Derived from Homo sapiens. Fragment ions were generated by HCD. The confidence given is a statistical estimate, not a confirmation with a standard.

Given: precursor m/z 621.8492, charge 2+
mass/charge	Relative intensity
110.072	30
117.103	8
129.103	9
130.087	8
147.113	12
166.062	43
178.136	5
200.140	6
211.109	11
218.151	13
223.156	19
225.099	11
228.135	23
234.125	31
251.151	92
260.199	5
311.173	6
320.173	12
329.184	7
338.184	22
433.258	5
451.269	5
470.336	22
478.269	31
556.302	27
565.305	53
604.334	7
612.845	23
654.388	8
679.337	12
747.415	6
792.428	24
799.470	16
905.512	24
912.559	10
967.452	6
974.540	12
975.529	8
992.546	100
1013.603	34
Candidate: IHSILNSPYAK
Certainty: 99%
Competing matches: none
Monoisotopic mass: 1241.6768 Da | Precursor error: +5.6 ppm | Intensity explained: 71% | Bonds covered: 7 of 10 | Precursor neutral mass: 1241.684 Da
Matched peaks: 147.113: y1, 218.151: y2, 478.269: y4, 565.305: y5, 792.428: y7, 905.512: y8, 992.546: y9, 251.151: b2, 338.184: b3, 451.269: b4, 129.103: y1-18, 130.087: y1-17, 200.140: y2-18, 974.540: y9-18, 975.529: y9-17, 556.302: y10-18^2, 320.173: b3-18, 433.258: b4-18, 747.415: b7-18, 223.156: a2, 612.845: precursor-18^2, 225.099: HS internal, 228.135: LN internal, 110.072: immonium H